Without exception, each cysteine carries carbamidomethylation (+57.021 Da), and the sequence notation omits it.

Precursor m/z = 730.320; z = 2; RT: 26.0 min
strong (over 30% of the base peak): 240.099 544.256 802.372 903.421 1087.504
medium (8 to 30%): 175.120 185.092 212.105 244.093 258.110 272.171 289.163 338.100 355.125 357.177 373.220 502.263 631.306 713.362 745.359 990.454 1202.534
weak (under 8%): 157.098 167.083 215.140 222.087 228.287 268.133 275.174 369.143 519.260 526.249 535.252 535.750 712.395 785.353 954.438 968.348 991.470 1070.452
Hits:
#1 EQDPSTGNEETPR: 0.99
Calculated mass: 1458.6223 Da | Intensity explained: 77% | Bonds covered: 11 of 12 | Measured neutral mass: 1458.625 Da | Stretches of unproven order: E1-Q2
Peak annotations: 157.10 = internal-PS-CO, 167.08 = internal-PS-H2O, 175.12 = y1, 185.09 = internal-PS, 240.10 = b2-H2O, 244.09 = internal-QD, 258.11 = b2, 272.17 = y2, 355.13 = b3-H2O, 373.22 = y3, 502.26 = y4, 535.25 = y10-H2O²⁺, 535.75 = y10-NH3²⁺, 544.26 = y10²⁺, 631.31 = y5, 745.36 = y6, 785.35 = y7-NH3, 802.37 = y7, 903.42 = y8, 990.45 = y9, 1087.50 = y10, 1202.53 = y11

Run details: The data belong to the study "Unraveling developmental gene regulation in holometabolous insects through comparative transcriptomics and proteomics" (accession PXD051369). The biological material was derived from Bombyx mori. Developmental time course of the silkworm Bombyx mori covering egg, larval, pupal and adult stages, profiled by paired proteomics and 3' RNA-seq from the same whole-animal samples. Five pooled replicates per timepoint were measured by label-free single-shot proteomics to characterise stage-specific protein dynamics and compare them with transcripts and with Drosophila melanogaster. Conditions of this sample: material: whole animal; time: pupa, day 3 post-pupation; stage: pupa. Proteolysis: trypsin. Fragmentation was carried out by HCD, with Orbitrap Exploris 480 as the instrument.